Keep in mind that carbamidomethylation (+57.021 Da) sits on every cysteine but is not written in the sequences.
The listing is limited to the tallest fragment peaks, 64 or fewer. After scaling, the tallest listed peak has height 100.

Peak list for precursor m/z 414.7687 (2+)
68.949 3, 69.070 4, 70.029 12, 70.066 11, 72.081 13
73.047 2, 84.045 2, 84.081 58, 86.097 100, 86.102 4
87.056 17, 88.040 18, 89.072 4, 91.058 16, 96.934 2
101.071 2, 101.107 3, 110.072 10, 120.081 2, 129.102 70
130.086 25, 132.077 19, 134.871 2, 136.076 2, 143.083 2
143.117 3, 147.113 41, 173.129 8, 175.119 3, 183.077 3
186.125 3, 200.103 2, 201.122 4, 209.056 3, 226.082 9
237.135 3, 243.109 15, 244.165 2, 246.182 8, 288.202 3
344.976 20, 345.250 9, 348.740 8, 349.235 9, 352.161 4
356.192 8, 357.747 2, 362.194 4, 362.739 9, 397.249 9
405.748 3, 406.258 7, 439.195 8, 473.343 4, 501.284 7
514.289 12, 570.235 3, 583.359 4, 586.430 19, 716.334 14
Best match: NQLKVVK (prob. 0.99)
PTMs: none; Chemical formula: C37H69N11O10; Theoretical neutral mass: 827.5229 Da; Error: -0.0 ppm; Explained intensity: 63%; Bonds covered: 6 of 6; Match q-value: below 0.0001; Measured neutral mass: 827.523 Da; Residues the ladder does not order: none
Interpreted peaks:
72.081 Imm-V
84.045 Imm-Q-NH3
84.081 Imm-K-NH3
86.097 Imm-L/I
87.056 a(1)
101.071 Imm-Q
101.107 Imm-K
129.102 y(1)-H2O
130.086 y(1)-NH3
147.113 y(1)
226.082 b(2)-NH3
243.109 b(2)
246.182 y(2)
345.250 y(3)
349.235 y(6)-NH3²⁺
356.192 b(3)
357.747 y(6)²⁺
406.258 precursor-NH3²⁺
473.343 y(4)
583.359 b(5)
586.430 y(5)

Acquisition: In terms of species, the sample is from Drosophila melanogaster. Conditions of this sample: material: whole larvae lysate; extract: anti-Myc immunoprecipitation. For digestion, trypsin was used. The instrument was Q Exactive.